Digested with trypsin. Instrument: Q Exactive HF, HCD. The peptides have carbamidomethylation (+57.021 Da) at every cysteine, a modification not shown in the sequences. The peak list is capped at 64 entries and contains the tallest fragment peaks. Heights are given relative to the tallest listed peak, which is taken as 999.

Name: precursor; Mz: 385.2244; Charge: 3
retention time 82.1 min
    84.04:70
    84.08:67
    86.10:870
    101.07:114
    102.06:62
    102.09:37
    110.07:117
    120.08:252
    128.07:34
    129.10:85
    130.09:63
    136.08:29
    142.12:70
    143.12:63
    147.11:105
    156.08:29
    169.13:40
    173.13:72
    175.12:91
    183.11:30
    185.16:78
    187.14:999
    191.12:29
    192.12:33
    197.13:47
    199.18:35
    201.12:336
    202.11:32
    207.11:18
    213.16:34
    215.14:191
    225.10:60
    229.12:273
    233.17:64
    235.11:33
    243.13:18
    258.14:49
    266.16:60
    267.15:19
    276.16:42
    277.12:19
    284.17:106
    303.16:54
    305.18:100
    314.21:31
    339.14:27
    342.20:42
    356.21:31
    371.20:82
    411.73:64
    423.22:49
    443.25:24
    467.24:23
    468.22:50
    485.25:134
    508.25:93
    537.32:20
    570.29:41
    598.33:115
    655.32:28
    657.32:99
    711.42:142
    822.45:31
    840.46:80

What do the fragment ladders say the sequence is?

Since the precursor at m/z 385.2244 has charge 3+, its neutral mass is 1152.651 Da.

Start at 19.018 (water plus a proton) and follow the y series from the C-terminus:
y1 147.11: +128.09 = K
y2 284.17: +137.06 = H
y3 371.20: +87.03 = S
y4 485.25: +114.05 = N
y5 598.33: +113.08 = L/I
y6 711.42: +113.09 = L/I
y7 840.46: +129.04 = E
Gap between the last y ion and the whole peptide (MH+): 313.20 = residues not identified by this step

From a start of one proton (1.007), the b ions read from the N-terminal end:
b2 215.14: +214.13 = possibly L/I + T (order not shown)
b3 314.21: +99.07 = V
b4 443.25: +129.04 = E

Combined: (214.13 Da)VELLNSHK. These steps give only the mass of each gap. Read L as L or I.

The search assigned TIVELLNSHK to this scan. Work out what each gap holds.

TI weighs 214.132, for the gap of 214.13.
The peptide's calculated mass is 1152.650 Da.

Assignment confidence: 0.99
Peak assignments:
m/z 84.04: immonium E-H2O
m/z 84.08: immonium K-NH3
m/z 86.10: immonium L/I
m/z 102.06: immonium E
m/z 110.07: immonium H
m/z 129.10: y1-H2O
m/z 130.09: y1-NH3
m/z 147.11: y1
m/z 185.16: int IV-CO
m/z 187.14: a2
m/z 197.13: b2-H2O
m/z 201.12: int VE-CO
m/z 213.16: int IV
m/z 215.14: b2
m/z 225.10: int SH
m/z 229.12: int VE
m/z 243.13: int EL
m/z 266.16: y2-H2O
m/z 267.15: y2-NH3
m/z 284.17: y2
m/z 314.21: b3
m/z 339.14: int NSH
m/z 342.20: int IVE
m/z 356.21: y6++
m/z 371.20: y3
m/z 411.73: y7-H2O++
m/z 443.25: b4
m/z 467.24: y4-H2O
m/z 468.22: y4-NH3
m/z 485.25: y4
m/z 598.33: y5
m/z 711.42: y6
m/z 822.45: y7-H2O
m/z 840.46: y7